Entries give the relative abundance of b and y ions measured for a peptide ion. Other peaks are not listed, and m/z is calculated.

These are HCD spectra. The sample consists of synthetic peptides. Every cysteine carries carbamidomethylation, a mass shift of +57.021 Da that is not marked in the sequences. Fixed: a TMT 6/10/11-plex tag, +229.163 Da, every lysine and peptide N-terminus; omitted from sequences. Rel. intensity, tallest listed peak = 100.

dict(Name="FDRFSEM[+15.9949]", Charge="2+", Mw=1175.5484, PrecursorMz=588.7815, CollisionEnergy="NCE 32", data=[(166.053,17,"y1"),(377.239,4,"b1"),(441.737,9,"b5++"),(492.266,100,"b2"),(506.258,43,"b6++"),(685.297,9,"y5")])

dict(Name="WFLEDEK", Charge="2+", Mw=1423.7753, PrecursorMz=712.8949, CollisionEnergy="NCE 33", data=[(376.276,38,"y1"),(416.250,74,"b1"),(505.318,100,"y2"),(563.318,43,"b2"),(620.345,31,"y3"),(676.402,27,"b3"),(749.388,33,"y4"),(805.445,22,"b4"),(862.472,33,"y5"),(920.472,53,"b5"),(1009.540,45,"y6"),(1049.514,10,"b6")])

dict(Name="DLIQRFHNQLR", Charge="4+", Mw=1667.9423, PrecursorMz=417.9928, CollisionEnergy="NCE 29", data=[(175.119,28,"y1"),(265.656,6,"y4++"),(288.203,30,"y2"),(334.185,5,"y5++"),(345.197,68,"b1"),(366.869,3,"y8+++"),(380.556,13,"b7+++"),(404.563,6,"y9+++"),(407.720,4,"y6++"),(416.262,36,"y3"),(418.570,82,"b8+++"),(428.266,59,"b5++"),(442.258,13,"y10+++"),(458.281,100,"b2"),(461.256,8,"b9+++"),(485.770,13,"y7++"),(501.800,41,"b6++"),(530.305,39,"y4"),(549.799,76,"y8++"),(570.330,55,"b7++"),(606.341,11,"y9++"),(627.351,9,"b8++"),(662.883,2,"y10++"),(667.363,2,"y5"),(691.381,1,"b9++"),(699.424,2,"b4"),(814.432,2,"y6")])